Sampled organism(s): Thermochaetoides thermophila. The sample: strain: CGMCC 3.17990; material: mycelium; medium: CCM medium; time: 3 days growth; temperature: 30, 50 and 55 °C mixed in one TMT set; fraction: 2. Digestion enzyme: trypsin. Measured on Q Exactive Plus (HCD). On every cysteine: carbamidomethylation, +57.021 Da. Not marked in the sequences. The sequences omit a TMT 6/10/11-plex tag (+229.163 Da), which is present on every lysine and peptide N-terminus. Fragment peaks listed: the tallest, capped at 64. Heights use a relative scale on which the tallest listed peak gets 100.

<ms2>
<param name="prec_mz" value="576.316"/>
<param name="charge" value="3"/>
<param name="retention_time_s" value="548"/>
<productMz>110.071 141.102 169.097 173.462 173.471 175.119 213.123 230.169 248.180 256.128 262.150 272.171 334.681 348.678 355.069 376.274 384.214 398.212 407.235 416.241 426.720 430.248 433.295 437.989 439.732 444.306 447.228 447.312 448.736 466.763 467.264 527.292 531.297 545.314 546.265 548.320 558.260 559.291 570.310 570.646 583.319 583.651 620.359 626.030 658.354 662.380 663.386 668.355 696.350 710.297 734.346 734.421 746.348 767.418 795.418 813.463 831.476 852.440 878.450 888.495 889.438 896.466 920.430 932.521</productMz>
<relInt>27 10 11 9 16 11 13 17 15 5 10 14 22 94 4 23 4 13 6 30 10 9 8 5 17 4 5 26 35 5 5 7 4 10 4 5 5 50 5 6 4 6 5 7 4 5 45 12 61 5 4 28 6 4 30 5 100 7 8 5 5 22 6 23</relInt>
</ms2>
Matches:
* AEEHVTPASEAK - secure, 99%
Modifications: only the fixed ones
Chemical formula: C69[13C]8H125N17[15N]2O25
Share of listed intensity explained: 75%
Source protein: Uncharacterized protein (CTHT_0052820, G0SDS5)
Location: 3738-3749
Species: Chaetomium thermophilum
Precursor neutral mass: 1725.926 Da
Stretches of unproven order: A1-E2, S9-E10
Interpreted peaks: y1 at 376.274 | y2 at 447.312 | y4 at 663.386 | y5 at 734.421 | y6 at 831.476 | y6++ at 416.241 | y7 at 932.521 | y7++ at 466.763 | b2 at 430.248 | b3 at 559.291 | b4 at 696.350 | b4++ at 348.678 | b5 at 795.418 | b5++ at 398.212 | b6 at 896.466 | b6++ at 448.736 | y6-H2O at 813.463 | y6-H2O++ at 407.235 | b6-H2O at 878.450 | b6-H2O++ at 439.732 | a3 at 531.297 | a4 at 668.355 | a5 at 767.418 | p-H2O+++ at 570.310 | p-NH3+++ at 570.646 | PA-CO internal at 141.102 | PA internal at 169.097 | PAS internal at 256.128 | Imm-H at 110.071 | intact tag at 230.169 | y7++ iso1 at 467.264